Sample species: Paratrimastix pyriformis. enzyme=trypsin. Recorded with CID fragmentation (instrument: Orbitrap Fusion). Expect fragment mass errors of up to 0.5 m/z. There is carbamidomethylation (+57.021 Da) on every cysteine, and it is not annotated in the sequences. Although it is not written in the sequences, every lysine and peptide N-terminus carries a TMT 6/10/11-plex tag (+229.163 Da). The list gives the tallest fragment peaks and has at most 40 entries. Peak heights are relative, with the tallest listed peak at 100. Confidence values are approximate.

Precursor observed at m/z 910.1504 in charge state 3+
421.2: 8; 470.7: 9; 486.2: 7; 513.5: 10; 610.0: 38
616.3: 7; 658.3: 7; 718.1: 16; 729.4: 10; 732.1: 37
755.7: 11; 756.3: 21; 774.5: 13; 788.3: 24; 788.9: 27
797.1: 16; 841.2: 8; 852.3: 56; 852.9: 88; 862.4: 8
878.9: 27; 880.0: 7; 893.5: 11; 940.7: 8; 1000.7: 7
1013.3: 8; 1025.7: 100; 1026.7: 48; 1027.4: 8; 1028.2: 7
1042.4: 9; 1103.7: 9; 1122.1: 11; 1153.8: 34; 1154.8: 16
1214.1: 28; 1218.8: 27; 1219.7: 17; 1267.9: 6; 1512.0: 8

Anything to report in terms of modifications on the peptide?
The answer is yes: oxidation on M2.

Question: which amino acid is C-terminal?
Arginine [R].

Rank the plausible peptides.
DM(ox)HVIVYDPFLQPAQIEAIGAR (98%)

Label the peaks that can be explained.
616.3 -> y6 | 729.4 -> y7 | 1025.7 -> y10 | 513.5 -> y10^2 | 1153.8 -> y11 | 756.3 -> y14^2 | 421.2 -> b5^2 | 940.7 -> b6 | 1103.7 -> b7 | 1218.8 -> b8 | 610.0 -> b8^2 | 658.3 -> b9^2 | 732.1 -> b10^2 | 852.9 -> b12^2 | 1000.7 -> b15^2 | 1214.1 -> b19^2 | 1026.7 -> y10 13C | 1154.8 -> y11 13C | 1219.7 -> b8 13C

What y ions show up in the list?
y6, y7, y10, y11 and y14.

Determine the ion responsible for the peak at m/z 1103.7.
The peak at m/z 1103.7 is assigned to b7, which represents the first 7 residues (DMHVIVY), charge 1+.

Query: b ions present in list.
b5, b6, b7, b8, b9, b10, b12, b15 and b19.

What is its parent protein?
Phosphoglycerate dehydrogenase (PAPYR_6384, A0ABQ8UHT1), residues 189 to 210.